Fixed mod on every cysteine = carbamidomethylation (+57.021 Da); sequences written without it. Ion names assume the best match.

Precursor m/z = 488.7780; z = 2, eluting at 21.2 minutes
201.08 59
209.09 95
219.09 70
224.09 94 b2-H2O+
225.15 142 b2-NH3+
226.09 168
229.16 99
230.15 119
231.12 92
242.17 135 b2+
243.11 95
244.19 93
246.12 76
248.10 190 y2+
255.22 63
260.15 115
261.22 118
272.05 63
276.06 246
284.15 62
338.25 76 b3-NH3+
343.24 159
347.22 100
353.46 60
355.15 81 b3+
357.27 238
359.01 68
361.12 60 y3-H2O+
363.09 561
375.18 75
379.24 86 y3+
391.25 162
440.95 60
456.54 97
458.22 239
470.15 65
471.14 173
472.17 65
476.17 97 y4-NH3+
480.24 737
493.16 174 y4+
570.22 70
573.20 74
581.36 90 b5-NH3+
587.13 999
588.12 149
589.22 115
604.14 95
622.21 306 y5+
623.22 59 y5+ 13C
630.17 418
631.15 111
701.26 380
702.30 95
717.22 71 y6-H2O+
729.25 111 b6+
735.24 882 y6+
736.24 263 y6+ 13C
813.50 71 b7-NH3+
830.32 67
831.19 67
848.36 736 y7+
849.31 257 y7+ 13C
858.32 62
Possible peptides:
1. KLIENMTK (prob. 0.99)
PTMs: none; Elemental formula: C42H77N11O13S; Calculated monoisotopic mass: 975.5423 Da; Bonds covered: 6 of 7; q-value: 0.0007; From protein: Sporulation delaying protein C (sdpC, O34344); Position in protein: 108-115; Observed mass: 975.541 Da

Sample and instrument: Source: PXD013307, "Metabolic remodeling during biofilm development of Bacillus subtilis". The sample was prepared from Bacillus subtilis subsp. subtilis NCIB 3610 = ATCC 6051 = DSM 10. Recorded for this sample: strain: NCIB 3610; material: pellicle biofilm cells; time: 32 h. Protease used: trypsin. Fragmentation | HCD. Fragment tolerance: 0.5 m/z.